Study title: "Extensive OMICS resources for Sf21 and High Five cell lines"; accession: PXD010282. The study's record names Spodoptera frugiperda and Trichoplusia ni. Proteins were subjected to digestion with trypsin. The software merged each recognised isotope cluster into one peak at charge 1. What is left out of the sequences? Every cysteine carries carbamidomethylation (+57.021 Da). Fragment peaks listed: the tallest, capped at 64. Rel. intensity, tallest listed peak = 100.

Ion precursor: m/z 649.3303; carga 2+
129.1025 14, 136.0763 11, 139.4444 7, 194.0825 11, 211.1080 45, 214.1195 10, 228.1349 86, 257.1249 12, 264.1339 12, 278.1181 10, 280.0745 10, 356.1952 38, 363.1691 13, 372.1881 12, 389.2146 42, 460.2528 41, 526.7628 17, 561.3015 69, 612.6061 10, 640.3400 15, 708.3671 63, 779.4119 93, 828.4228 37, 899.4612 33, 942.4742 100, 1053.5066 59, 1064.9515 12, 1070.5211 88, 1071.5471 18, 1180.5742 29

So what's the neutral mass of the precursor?
In daltons, 1296.646, from (m/z − 1.00728) × 2.

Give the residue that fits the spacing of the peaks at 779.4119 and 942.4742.
A difference of 163.0623 is observed; it matches tyrosine (Y), residue mass 163.0633.

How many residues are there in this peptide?
The peptide is 11 residues long.

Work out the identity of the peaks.
389.2146 = y3 +NQK | 460.2528 = y4 +A | 561.3015 = y5 +T | 708.3671 = y6 +F | 779.4119 = y7 +A | 942.4742 = y8 +Y | 1070.5211 = y9 +Q | 228.1349 = b2 +VQ | 356.1952 = b3 +Q | 129.1025 = y1-H2O | 372.1881 = y3-NH3 | 1053.5066 = y9-NH3 | 526.7628 = y9-H2O++ | 1180.5742 = y10-H2O | 211.1080 = b2-NH3 | 257.1249 = internal-QQ | 363.1691 = internal-QYA | 136.0763 = immonium Y

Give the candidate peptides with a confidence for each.
VQQYAFTANQK
Chance of being right: 99%

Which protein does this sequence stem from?
Replication factor C subunit 3 (LOC113497908, A0A7E5VYU3, Trichoplusia ni), residues 235 to 245.

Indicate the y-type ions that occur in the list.
y3, y4, y5, y6, y7, y8 and y9.

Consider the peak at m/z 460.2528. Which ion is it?
Ion y4 is the peak at m/z 460.2528: the last 4 residues (ANQK), charge 1+.

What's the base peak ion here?
The peak at m/z 942.4742 belongs to y8, i.e. the last 8 residues (YAFTANQK), charge 1+.